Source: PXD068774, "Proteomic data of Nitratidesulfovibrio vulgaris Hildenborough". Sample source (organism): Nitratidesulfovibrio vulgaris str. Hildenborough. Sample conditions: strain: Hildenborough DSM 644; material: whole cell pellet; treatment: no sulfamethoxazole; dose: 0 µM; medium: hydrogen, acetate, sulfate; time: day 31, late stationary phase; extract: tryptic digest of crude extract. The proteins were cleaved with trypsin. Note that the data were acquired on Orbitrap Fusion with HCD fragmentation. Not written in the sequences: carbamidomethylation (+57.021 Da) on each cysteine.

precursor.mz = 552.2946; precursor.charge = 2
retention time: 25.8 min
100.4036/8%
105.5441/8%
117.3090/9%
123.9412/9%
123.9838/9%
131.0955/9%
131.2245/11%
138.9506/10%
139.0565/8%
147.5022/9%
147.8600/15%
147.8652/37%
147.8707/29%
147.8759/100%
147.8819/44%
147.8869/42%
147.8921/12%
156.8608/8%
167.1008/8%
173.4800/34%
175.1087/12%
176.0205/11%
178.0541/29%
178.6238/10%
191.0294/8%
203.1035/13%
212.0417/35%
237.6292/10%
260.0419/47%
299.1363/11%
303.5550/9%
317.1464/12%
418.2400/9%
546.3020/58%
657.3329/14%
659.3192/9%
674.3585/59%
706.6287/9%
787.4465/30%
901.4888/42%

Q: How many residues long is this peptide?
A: Peptide length = 11 residues.

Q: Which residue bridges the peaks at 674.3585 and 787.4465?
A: Taking the difference yields 113.0880, in agreement with leucine or isoleucine (L/I), residue mass 113.0841.

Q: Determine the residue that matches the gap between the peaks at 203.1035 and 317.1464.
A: Peak-to-peak difference 114.0429; matches asparagine (N), residue mass 114.0429.

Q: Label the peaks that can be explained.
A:
m/z 418.24: y4
m/z 546.30: y6 +GA
m/z 674.36: y7 +Q
m/z 787.45: y8 +L
m/z 901.49: y9 +N
m/z 203.10: b2 +TT
m/z 317.15: b3 +N
m/z 657.33: y7-NH3
m/z 299.14: b3-H2O
m/z 175.11: a2

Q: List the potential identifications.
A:
1. TTNLQGAVSGR, firm

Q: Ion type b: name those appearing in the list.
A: b2 and b3.

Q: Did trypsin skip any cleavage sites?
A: None present.

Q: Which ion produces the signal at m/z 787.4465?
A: The ion y8 accounts for m/z 787.4465: the last 8 residues (LQGAVSGR), charge 1+.

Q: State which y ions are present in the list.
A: y4, y6, y7, y8 and y9.